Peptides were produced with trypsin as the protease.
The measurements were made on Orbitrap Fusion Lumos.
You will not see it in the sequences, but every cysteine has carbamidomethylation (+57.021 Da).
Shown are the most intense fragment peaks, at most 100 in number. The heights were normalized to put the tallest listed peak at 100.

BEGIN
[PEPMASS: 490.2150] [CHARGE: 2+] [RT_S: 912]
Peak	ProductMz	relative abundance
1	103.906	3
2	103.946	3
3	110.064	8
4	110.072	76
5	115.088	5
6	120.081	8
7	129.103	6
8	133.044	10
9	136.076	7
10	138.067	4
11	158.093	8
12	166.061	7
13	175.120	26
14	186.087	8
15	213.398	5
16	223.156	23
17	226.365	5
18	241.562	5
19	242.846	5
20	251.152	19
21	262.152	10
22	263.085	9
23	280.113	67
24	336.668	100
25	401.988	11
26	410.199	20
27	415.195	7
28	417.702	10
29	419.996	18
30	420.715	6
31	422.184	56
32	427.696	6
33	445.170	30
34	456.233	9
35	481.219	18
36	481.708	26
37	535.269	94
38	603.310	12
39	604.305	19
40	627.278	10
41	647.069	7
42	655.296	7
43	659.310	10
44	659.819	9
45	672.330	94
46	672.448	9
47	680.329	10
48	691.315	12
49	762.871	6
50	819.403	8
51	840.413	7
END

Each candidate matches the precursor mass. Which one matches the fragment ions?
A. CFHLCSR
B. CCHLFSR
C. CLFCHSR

The peptide is CFHLCSR (A). In terms of matched b and y ions, the counts are 9 for A, 4 for B and 4 for C.

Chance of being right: 0.99
Labelled peaks:
- 336.668: y(5)(2+)
- 672.330: y(5)
- 535.269: y(4)
- 110.072: imm. H
- 280.113: a(2)
- 422.184: y(3)
- 445.170: b(3)
- 481.708: precursor-NH3(2+)
- 175.120: y(1)
- 223.156: HL-CO internal
- 410.199: y(6)(2+)
- 251.152: HL internal
- 133.044: a(1)
- 262.152: y(2)
- 120.081: imm. F
- 819.403: y(6)
- 158.093: y(1)-NH3
- 655.296: y(5)-NH3